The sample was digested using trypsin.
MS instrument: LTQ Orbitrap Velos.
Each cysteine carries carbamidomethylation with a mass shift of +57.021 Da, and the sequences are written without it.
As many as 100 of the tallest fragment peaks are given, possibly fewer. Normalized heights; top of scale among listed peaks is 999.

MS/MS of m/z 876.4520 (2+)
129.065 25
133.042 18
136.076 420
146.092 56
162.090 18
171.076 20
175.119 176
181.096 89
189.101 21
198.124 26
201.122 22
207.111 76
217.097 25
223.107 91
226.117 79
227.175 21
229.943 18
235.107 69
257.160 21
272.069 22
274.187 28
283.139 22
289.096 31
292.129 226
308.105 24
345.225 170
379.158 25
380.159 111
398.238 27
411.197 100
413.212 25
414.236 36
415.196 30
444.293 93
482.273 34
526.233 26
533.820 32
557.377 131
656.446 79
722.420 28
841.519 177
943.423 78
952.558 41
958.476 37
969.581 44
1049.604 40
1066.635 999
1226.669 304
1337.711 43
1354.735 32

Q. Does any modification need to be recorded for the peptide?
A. No, none to report.

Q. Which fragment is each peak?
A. 133.042: imm(C(cam)) | 136.076: imm(Y) | 175.119: y1+ | 198.124: internal PQ-CO | 207.111: a2+ | 217.097: b2-H2O+ | 226.117: internal PQ | 235.107: b2+ | 257.160: y2-NH3+ | 274.187: y2+ | 283.139: internal PQG | 289.096: internal QC | 292.129: internal YQ | 345.225: y3+ | 379.158: internal SYQ | 380.159: b3-H2O+ | 398.238: internal GQVI | 411.197: internal PQGQ | 413.212: internal QGQV | 444.293: y4+ | 526.233: b4+ | 533.820: y10++ | 557.377: y5+ | 656.446: y6+ | 841.519: y8+ | 952.558: y9-NH3+ | 969.581: y9+ | 1049.604: y10-NH3+ | 1066.635: y10+ | 1226.669: y11+ | 1337.711: y12-NH3+ | 1354.735: y12+

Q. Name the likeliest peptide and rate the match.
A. FSYQCPQGQVIVAVR
Conf.: strong, 90%

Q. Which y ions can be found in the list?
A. y1, y2, y3, y4, y5, y6, y8, y9, y10, y11 and y12.

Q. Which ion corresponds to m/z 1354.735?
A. It is y12+ at m/z 1354.735: the last 12 residues (QCPQGQVIVAVR), charge 1+.

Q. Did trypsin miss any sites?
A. None present.